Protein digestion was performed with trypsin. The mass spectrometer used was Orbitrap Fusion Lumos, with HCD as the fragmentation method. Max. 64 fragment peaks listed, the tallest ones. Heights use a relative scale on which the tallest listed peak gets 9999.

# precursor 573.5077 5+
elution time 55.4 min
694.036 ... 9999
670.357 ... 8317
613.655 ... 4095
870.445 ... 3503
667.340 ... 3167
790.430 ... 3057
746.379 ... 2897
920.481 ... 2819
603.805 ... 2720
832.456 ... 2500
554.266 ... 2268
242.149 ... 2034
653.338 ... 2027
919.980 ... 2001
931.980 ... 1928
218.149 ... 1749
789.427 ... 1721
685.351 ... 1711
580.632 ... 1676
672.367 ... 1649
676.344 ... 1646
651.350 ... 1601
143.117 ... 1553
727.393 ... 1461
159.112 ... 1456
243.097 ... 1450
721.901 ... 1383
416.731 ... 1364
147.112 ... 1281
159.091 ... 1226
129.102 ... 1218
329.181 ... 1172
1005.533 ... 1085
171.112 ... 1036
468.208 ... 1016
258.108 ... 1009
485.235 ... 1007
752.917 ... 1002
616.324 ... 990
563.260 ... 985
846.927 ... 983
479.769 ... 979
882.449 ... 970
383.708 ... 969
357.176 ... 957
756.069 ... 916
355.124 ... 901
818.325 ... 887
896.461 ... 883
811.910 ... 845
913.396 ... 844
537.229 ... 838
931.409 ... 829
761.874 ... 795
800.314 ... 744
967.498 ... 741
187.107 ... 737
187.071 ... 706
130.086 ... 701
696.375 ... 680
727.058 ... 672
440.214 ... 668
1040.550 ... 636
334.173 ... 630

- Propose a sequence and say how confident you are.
  #1 LQGEGLSVAGIVC[+57.0215]HVGKAEDREQLVAK (99%)

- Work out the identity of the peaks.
  129.102 = y1-H2O | 130.086 = y1-NH3 | 143.117 = internal GL-CO | 147.112 = y1 | 159.112 = y3++ | 171.112 = internal GL | 187.071 = internal GE | 187.107 = internal SV | 218.149 = y2 | 242.149 = b2 | 258.108 = internal EQ | 329.181 = internal KAE | 357.176 = internal GEGL | 468.208 = b5-NH3 | 479.769 = y8++ | 485.235 = b5 | 580.632 = y15+++ | 613.655 = y16+++ | 651.350 = y17+++ | 667.340 = b7-H2O | 670.357 = y18+++ | 672.367 = y12++ | 685.351 = b7 | 694.036 = y19+++ | 721.901 = y13++ | 727.058 = y20+++ | 727.393 = y20+++ M+1 | 756.069 = y21+++ | 790.430 = y14++ | 870.445 = y15++ | 919.980 = y16++ | 920.481 = y16++ M+1 | 1040.550 = y19++

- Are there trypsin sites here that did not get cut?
  Missed cleavages: 2; C-terminal to K17 and R21.

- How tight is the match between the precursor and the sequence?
  With a calculated m/z of 573.5077, the error comes to 0.0 ppm.

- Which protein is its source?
  Dehydrogenase/reductase SDR family member 2, mitochondrial (DHRS2, Q13268), residues 80 to 106.